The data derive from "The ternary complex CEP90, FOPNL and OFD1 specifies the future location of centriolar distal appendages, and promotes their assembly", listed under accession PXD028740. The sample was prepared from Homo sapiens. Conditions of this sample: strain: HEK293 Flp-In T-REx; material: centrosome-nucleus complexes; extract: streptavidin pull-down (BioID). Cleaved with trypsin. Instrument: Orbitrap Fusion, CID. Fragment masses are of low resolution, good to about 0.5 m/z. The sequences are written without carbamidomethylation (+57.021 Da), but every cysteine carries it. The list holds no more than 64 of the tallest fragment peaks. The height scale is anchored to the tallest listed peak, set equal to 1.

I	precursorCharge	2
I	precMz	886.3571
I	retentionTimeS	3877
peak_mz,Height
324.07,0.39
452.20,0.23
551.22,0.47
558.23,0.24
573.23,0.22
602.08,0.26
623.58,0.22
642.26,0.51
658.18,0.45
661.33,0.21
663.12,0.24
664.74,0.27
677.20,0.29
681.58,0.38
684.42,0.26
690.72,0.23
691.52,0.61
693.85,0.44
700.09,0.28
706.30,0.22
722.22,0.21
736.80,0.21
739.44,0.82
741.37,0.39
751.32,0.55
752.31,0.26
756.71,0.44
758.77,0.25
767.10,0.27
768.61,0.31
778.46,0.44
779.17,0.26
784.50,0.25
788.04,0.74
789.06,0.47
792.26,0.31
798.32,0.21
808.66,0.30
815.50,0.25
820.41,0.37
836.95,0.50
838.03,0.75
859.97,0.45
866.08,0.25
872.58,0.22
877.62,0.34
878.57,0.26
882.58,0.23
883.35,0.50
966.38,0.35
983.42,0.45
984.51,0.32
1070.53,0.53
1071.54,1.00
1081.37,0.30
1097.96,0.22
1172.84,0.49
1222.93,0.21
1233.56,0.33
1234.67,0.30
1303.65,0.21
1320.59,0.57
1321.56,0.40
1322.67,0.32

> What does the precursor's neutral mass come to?
1770.700 Da. Working: subtract the proton mass 1.00728 from the m/z, then multiply by 2.

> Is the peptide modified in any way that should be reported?
No modifications to list.

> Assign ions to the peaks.
551.22 y4
751.32 y6
983.42 y8
1070.53 y9
1233.56 y10
1320.59 y11
324.07 b2
452.20 b3
877.62 precursor-18^2+
752.31 y6 iso1
984.51 y8 iso1
1234.67 y10 iso1
1321.56 y11 iso1

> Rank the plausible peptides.
#1 CYQSYSTMSITDCR: secure

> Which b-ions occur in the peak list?
b2 and b3.

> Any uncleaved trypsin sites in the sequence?
Missed sites: 0.